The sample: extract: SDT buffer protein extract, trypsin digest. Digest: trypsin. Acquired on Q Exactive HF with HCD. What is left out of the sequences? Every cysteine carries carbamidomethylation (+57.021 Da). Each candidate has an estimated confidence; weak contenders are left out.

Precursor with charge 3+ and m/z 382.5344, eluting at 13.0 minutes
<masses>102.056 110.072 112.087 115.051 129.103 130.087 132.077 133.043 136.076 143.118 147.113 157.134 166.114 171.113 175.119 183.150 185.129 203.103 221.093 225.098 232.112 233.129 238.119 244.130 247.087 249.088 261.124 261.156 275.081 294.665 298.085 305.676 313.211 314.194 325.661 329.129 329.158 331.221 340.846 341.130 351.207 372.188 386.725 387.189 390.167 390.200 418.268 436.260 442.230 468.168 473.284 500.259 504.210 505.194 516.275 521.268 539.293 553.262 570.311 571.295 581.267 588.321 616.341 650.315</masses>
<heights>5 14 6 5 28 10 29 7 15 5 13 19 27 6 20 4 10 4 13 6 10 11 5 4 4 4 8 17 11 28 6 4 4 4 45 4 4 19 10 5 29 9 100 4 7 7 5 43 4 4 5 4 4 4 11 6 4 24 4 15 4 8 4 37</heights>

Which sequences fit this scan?
NCVAIAADRR - very strong, 99%

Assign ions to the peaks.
{"imm(R-NH3)": 112.087, "imm(C(cam))": 133.043, "VA-CO internal": 143.118, "AI-CO internal": 157.134, "y2++": 166.114, "VA internal": 171.113, "y1+": 175.119, "AI internal": 185.129, "a2+": 247.087, "b2+": 275.081, "y5++": 294.665, "y2-H2O+": 313.211, "y2-NH3+": 314.194, "y2+": 331.221, "y6++": 351.207, "y7++": 386.725, "y8++": 436.260, "y4-NH3+": 500.259, "y9++": 516.275, "y5-H2O+": 570.311, "y5-NH3+": 571.295, "y5+": 588.321}